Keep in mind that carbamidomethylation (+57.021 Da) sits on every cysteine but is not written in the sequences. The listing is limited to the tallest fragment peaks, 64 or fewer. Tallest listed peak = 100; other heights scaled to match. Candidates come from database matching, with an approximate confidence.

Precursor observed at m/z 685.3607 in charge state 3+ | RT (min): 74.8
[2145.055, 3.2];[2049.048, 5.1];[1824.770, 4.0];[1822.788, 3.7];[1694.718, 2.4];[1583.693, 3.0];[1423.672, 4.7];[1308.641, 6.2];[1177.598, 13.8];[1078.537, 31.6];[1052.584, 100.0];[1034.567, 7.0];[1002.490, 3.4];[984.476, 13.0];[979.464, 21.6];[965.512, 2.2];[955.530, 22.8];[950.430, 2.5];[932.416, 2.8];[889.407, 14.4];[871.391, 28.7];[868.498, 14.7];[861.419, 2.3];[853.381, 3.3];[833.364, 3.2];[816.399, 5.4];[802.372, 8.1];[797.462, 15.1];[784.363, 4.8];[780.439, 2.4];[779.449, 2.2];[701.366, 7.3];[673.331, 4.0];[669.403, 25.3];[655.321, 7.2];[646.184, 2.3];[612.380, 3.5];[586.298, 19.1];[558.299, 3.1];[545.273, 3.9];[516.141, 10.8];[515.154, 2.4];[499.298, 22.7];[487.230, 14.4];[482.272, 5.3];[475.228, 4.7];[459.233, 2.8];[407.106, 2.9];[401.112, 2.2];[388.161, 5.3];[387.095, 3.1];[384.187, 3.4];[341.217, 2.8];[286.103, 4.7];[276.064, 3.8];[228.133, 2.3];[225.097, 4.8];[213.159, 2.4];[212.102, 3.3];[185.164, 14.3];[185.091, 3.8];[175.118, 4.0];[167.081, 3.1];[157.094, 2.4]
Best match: HSYVVSESIPSAQGLPNIR [99%]
Theoretical neutral mass: 2053.0593 Da | Error: +0.5 ppm | Matched intensity: 66% | Bond coverage: 15 of 18 | Order taken from the database: H1-S2, P16-I18
Interpreted peaks: 175.118 is y1, 499.298 is y4, 612.380 is y5, 669.403 is y6, 797.462 is y7, 868.498 is y8, 955.530 is y9, 1052.584 is y10, 225.097 is b2, 388.161 is b3, 487.230 is b4, 586.298 is b5, 673.331 is b6, 802.372 is b7, 889.407 is b8, 1002.490 is b9, 482.272 is y4-NH3, 780.439 is y7-NH3, 1034.567 is y10-H2O, 655.321 is b6-H2O, 784.363 is b7-H2O, 871.391 is b8-H2O, 984.476 is b9-H2O, 459.233 is a4, 558.299 is a5, 167.081 is int. PS-H2O, 185.091 is int. PS, 212.102 is int. PN, 228.133 is int. NI, 384.187 is int. PSAQ

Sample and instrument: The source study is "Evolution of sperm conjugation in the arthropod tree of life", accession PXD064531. Experimental condition: organism: Cuerna striata; material: spermatostyles (pooled from several males); extract: SDS-PAGE gel slice, in-gel tryptic digest; fraction: gel slice 2. The peptides come from proteins digested with trypsin. Spectra from Orbitrap Fusion Lumos.